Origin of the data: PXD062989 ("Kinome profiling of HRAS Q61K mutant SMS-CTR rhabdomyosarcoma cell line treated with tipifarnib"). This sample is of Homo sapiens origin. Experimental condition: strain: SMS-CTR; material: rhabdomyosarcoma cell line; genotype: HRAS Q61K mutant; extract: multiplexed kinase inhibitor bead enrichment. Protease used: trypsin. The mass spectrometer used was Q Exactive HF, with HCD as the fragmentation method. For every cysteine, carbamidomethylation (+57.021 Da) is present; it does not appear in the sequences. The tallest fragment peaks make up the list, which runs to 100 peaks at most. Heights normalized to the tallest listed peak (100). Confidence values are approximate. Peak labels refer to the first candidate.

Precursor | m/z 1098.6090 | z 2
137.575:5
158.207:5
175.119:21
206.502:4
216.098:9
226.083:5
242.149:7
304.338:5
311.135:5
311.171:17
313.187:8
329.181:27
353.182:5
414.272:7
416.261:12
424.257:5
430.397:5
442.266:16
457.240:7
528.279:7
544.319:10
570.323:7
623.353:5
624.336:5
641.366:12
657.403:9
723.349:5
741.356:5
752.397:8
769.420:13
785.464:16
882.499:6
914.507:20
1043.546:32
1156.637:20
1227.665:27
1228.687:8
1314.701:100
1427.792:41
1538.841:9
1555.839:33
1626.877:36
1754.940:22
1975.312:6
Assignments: 175.119 y1 +R, 416.261 y3 +QI, 544.319 y4 +Q, 657.403 y5 +L, 785.464 y6 +Q, 914.507 y7 +E, 1043.546 y8 +E, 1156.637 y9 +L, 1227.665 y10 +A, 1314.701 y11 +S, 1427.792 y12 +I, 1555.839 y13 +Q, 1626.877 y14 +A, 1754.940 y15 +Q, 329.181 b3 +LSQ, 442.266 b4 +I, 570.323 b5 +Q, 641.366 b6 +A, 769.420 b7 +Q, 882.499 b8 +I, 311.171 b3-H2O, 424.257 b4-H2O, 623.353 b6-H2O, 624.336 b6-NH3, 752.397 b7-NH3, 414.272 a4, 216.098 internal SQ, 242.149 internal QI, 313.187 internal IQA, 457.240 internal SQIQ
Ranked matches:
1) LSQIQAQISALEEQLQQIR	99%
PTMs: none
Elemental formula: C94H162N28O32
Theoretical neutral mass: 2195.1910 Da
Precursor error: +5.7 ppm
Intensity explained: 87%
Source protein: Keratin, type I cytoskeletal 10 (KRT10, P13645)
Position in protein: 404-422
Organism: Homo sapiens
Measured neutral mass: 2195.203 Da
Specificity: one end was not made by the enzyme
Order taken from the database: L1-Q3, Q17-I18